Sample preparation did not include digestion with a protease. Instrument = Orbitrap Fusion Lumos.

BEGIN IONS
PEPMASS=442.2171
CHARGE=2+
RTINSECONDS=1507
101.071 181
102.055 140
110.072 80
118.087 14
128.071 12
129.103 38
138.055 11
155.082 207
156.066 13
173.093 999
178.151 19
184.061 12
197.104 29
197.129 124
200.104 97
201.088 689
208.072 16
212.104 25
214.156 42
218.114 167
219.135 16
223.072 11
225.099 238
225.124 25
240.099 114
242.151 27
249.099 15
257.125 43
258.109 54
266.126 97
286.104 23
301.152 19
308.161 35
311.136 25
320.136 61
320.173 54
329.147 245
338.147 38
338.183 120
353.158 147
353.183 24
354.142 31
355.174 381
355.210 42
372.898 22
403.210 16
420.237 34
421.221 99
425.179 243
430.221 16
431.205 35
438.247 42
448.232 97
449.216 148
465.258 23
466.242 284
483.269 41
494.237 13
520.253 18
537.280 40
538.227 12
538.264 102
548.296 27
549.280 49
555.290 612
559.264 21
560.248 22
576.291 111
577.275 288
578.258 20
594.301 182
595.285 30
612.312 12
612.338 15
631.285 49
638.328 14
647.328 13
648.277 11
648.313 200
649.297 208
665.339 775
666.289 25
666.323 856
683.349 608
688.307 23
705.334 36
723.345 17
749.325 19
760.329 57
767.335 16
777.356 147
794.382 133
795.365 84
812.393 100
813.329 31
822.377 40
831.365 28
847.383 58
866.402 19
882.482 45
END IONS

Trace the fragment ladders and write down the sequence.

The 2+ precursor at m/z 442.2171 corresponds to a neutral mass of 882.420 Da.

y series | from C-terminus | start H2O + H+ (19.018):
y2 218.114: +199.096 = possibly A + Q (order not shown)
y3 355.174: +137.060 = H
y5 555.290: +200.116 = possibly L/I + S, or T + V (order not shown)
y6 683.349: +128.059 = Q
y7 812.393: +129.044 = E
Beyond the last y ion, up to the whole peptide (MH+): 71.03 = A

b ladder as read from the N-terminus, with a proton (1.007) as the base:
b2 201.088: +200.081 = possibly A + E, or C + P (order not shown)
b3 329.147: +128.059 = Q
b(n) 666.323: +337.176 = unidentified residues
b(n) 794.382: +128.059 = Q
Taking water and the last b ion from MH+ leaves 71.03 = A

Combined: AEQ(200.116 Da)HQA. These steps give only the mass of each gap.

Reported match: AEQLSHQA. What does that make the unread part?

LS accounts for the 200.116 gap (calc. 200.116).
The peptide's calculated mass is 882.420 Da.

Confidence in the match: near certain, 99%
Matched peaks: 173.093 (a2), 666.323 (b6), 665.339 (y6-H2O), 201.088 (b2), 555.290 (y5), 683.349 (y6), 355.174 (y3), 466.242 (internal QLSH), 329.147 (b3), 425.179 (y4-NH3), 225.099 (internal SH), 649.297 (b6-NH3), 648.313 (b6-H2O), 101.071 (imm(Q)), 218.114 (y2), 777.356 (b7-NH3), 353.158 (internal SHQ), 102.055 (imm(E)), 794.382 (b7), 338.183 (internal LSH), 240.099 (internal EQ-H2O), 538.264 (y5-NH3), 812.393 (y7), 200.104 (y2-H2O), 266.126 (internal HQ), 795.365 (y7-NH3), 110.072 (imm(H)), 320.173 (internal LSH-H2O), 258.109 (internal EQ), 214.156 (internal QL-CO), 537.280 (y5-H2O), 338.147 (y3-NH3), 197.104 (internal SH-CO), 242.151 (internal QL), 311.136 (b3-H2O), 301.152 (a3), 638.328 (a6)